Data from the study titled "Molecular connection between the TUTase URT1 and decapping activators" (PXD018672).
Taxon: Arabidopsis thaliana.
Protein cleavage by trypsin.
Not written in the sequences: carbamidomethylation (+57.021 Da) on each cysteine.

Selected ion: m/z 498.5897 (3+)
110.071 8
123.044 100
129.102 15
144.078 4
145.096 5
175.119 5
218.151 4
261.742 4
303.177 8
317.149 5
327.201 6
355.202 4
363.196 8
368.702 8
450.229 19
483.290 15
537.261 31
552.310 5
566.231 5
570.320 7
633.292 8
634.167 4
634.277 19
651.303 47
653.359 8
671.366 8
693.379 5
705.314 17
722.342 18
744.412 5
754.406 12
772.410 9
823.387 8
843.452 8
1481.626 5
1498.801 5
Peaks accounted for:
175.119	y1
363.196	y3
450.229	y4
537.261	y5
651.303	y6
722.342	y7
823.387	y8
327.201	b3
483.290	b5
570.320	b6
671.366	b7
772.410	b8
843.452	b9
633.292	y6-H2O
634.277	y6-NH3
317.149	y6-H2O^2
705.314	y7-NH3
552.310	b6-H2O
653.359	b7-H2O
754.406	b8-H2O
Candidate sequences:
#1 KPTGVSTTANSSTSR (99%)
Cleavages seen: 10 of 14
Neutral mass: 1492.747 Da
Residues whose order the peaks leave open: K1-T3, G4-V5, T13-S14